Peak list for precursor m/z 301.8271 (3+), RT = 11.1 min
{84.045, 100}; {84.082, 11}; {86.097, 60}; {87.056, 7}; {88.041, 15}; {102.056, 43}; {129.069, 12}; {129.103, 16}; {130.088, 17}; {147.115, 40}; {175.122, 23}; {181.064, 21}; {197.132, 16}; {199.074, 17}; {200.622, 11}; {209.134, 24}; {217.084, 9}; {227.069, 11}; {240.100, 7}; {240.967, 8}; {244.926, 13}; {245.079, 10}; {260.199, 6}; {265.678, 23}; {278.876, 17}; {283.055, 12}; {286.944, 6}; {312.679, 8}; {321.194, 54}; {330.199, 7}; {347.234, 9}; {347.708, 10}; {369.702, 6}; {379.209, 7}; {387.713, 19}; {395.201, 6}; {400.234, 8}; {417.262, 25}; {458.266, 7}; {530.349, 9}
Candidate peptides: {"EDEINKR": "almost certain, 98%"}
Modified residues: none | Calculated monoisotopic mass: 902.4458 Da | Share of listed intensity explained: 64% | Backbone bonds with an ion: 5 of 6 | Precursor neutral mass: 902.459 Da | Residues the ladder does not order: N5-K6
Peak annotations: Imm-E-H2O (84.045) | Imm-K-NH3 (84.082) | Imm-L/I (86.097) | Imm-N (87.056) | Imm-D (88.041) | a1 (102.056) | y1 (175.122) | y3-NH3++ (200.622) | y3++ (209.134) | a2 (217.084) | b2-H2O (227.069) | b2 (245.079) | y4++ (265.678) | y5-H2O++ (321.194) | y5++ (330.199) | y6++ (387.713) | y3-NH3 (400.234) | y3 (417.262) | y4 (530.349)

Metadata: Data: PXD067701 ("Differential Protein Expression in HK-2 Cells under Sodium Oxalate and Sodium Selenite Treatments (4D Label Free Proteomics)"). Species sampled: Homo sapiens. Proteins were subjected to digestion with trypsin. Spectra from Q Exactive, fragmentation method HCD.